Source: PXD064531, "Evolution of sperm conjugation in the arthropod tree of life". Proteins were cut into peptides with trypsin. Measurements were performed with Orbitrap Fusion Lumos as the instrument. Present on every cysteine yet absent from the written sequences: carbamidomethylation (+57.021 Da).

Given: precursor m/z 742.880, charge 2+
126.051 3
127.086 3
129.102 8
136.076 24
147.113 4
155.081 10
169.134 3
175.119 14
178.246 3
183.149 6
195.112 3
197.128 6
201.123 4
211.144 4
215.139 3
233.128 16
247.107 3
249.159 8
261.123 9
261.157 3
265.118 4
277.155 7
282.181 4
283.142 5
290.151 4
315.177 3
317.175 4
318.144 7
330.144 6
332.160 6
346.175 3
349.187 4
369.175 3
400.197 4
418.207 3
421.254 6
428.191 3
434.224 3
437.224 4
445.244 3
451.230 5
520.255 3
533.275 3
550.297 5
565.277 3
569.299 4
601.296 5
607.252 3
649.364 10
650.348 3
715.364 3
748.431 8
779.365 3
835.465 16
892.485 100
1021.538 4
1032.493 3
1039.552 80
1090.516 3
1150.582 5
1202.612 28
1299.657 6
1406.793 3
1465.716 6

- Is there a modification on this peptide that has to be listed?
  No, none to report.

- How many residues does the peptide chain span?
  14 residues in total.

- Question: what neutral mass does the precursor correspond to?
  The calculation (m/z − 1.00728) × 2 returns 1483.745 Da.

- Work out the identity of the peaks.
  y1 +R (175.119), y3 +FV (421.254), y4 +E (550.297), y5 +V (649.364), y6 +V (748.431), y7 +S (835.465), y8 +G (892.485), y9 +F (1039.552), y10 +Y (1202.612), y11 +P (1299.657), b4 (283.142), y4-NH3 (533.275), y9-H2O (1021.538), b5-H2O (428.191), internal-GP-CO (127.086), internal-GP (155.081), internal-PY-CO (233.128), internal-PY (261.123), internal-GPY (318.144), imm Y (136.076)

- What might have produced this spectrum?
  GAGPYFGSVVEFVR
Est. probability: 0.99
Also possible: none

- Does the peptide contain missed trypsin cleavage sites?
  The peptide contains none.